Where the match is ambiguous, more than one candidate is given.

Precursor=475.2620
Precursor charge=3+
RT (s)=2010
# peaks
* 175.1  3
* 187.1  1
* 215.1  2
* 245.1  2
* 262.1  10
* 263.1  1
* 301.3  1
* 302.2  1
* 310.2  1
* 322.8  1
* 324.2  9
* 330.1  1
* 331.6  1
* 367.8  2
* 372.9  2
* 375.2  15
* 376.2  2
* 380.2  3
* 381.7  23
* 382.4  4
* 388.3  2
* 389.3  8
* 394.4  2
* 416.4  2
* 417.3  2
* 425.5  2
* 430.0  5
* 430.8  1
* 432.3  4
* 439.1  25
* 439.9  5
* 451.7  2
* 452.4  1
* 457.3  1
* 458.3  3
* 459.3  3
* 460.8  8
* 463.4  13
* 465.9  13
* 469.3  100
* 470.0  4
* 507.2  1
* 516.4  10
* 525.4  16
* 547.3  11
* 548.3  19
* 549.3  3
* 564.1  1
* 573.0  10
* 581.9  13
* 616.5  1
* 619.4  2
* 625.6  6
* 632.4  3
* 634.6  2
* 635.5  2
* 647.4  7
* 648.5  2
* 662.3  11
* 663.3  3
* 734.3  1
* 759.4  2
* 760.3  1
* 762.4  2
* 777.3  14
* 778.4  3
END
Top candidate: (+304.21)-DARDWTISR (possible, 60%)
Peak identities:
mz,ion
175.1,y1
262.1,y2
375.2,y3
662.3,y5
777.3,y6
389.3,y6(2+)
647.4,b3
324.2,b3(2+)
381.7,b4(2+)
525.4,b6(2+)
581.9,b7(2+)
465.9,b5-H2O(2+)
516.4,b6-H2O(2+)
573.0,b7-H2O(2+)
469.3,precursor-H2O(3+)
376.2,y3 M+1
648.5,b3 M+1
663.3,y5 M+1
778.4,y6 M+1

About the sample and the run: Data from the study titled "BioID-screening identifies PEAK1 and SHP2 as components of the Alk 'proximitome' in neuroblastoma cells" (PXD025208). The biological source of the sample is Homo sapiens. The sample: strain: neuroblastoma cell line expressing inducible ALK-BirA*; material: cells; extract: streptavidin pull-down of biotinylated proteins. Enzymatic digestion was performed using trypsin. Precursors were fragmented using CID; instrument: Orbitrap Fusion Lumos. Expect fragment mass errors of up to 0.5 m/z.